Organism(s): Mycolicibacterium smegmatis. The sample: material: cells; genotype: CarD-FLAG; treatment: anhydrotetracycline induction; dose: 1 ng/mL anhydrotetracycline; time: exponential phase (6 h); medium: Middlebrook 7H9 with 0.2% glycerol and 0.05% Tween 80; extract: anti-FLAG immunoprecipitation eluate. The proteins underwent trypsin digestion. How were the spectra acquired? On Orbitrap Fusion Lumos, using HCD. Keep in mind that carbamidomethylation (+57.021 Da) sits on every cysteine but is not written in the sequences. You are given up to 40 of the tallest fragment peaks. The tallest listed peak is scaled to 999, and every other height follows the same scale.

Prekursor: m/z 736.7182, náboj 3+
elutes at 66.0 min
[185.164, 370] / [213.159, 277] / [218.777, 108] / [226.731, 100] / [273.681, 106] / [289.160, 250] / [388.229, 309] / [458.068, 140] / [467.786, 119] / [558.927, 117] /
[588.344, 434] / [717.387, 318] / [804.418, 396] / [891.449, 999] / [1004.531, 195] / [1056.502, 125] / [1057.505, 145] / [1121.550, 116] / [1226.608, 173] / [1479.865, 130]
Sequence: LVLTYDALADEISSETVVNR
Probability correct: 90%
Mods: none
Formula: C96H158N24O35
Monoisotopic mass: 2207.1321 Da
Explained intensity: 72%
Cleavages seen: 8 of 19
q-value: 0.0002
Observed mass: 2207.133 Da
Matched peaks:
y8	891.45
y5	588.34
y7	804.42
a2	185.16
y6	717.39
y3	388.23
b2	213.16
y2	289.16
y9	1004.53